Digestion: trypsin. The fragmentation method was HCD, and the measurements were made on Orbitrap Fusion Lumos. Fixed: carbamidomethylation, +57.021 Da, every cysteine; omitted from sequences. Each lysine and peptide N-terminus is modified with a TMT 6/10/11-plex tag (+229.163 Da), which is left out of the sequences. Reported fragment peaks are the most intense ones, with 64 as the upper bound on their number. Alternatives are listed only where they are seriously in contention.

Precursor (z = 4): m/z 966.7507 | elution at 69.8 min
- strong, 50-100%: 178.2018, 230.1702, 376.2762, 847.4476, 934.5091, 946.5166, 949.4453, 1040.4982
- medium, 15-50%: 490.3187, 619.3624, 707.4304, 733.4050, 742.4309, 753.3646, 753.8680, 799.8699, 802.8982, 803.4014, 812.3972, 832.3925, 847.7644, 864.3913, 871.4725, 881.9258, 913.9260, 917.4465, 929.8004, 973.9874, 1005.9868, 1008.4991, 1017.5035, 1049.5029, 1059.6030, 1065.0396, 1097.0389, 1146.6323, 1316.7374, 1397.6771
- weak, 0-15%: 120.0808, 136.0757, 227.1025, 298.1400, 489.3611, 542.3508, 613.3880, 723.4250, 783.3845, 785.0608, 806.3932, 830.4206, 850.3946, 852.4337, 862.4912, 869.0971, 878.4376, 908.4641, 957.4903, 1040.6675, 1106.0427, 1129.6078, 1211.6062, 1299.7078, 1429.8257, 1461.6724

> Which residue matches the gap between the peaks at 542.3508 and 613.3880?
The gap comes to 71.0372. The residue that fits is alanine (A), residue mass 71.0371.

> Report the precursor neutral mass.
3862.974 Da, i.e. (m/z − 1.00728) × 4.

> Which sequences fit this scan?
ALQAEEM(+15.99)EQADHEVALSLHSLGLSLVNNENK
Estimated probability: 0.99

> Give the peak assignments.
| m/z | ion |
|---|---|
| 230.17 | tag ion |
| 376.28 | y1 |
| 490.32 | y2 |
| 542.35 | b3 |
| 613.39 | b4 |
| 619.36 | y3 |
| 733.41 | y4 |
| 742.43 | b5 |
| 783.38 | b19^3 |
| 799.87 | b12^2 |
| 812.40 | b20^3 |
| 830.42 | y5-NH3 |
| 847.45 | y5 |
| 864.39 | b13^2 |
| 869.10 | b22^3 |
| 871.47 | b6 |
| 913.93 | b14^2 |
| 946.52 | y6 |
| 949.45 | b15^2 |
| 1005.99 | b16^2 |
| 1040.50 | b17-H2O^2 |
| 1049.50 | b17^2 |
| 1059.60 | y7 |
| 1097.04 | b18-H2O^2 |
| 1106.04 | b18^2 |
| 1129.61 | y8-NH3 |
| 1146.63 | y8 |
| 1211.61 | b9-CH4SO |
| 1299.71 | y10-NH3 |
| 1316.74 | y10 |
| 1397.68 | b11-CH4SO |
| 1429.83 | y11 |
| 1461.67 | b11 |

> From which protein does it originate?
Intermembrane lipid transfer protein VPS13C (Vps13c, Q8BX70), residues 3069 to 3099.

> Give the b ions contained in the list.
b3, b4, b5, b6, b11, b12, b13, b14, b15, b16, b17, b18, b19, b20 and b22.

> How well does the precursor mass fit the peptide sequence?
The expected m/z is 966.7517, making the error -1.0 ppm.

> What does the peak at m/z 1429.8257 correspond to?
That's y11 at m/z 1429.8257, in other words the last 11 residues (LGLSLVNNENK), charge 1+.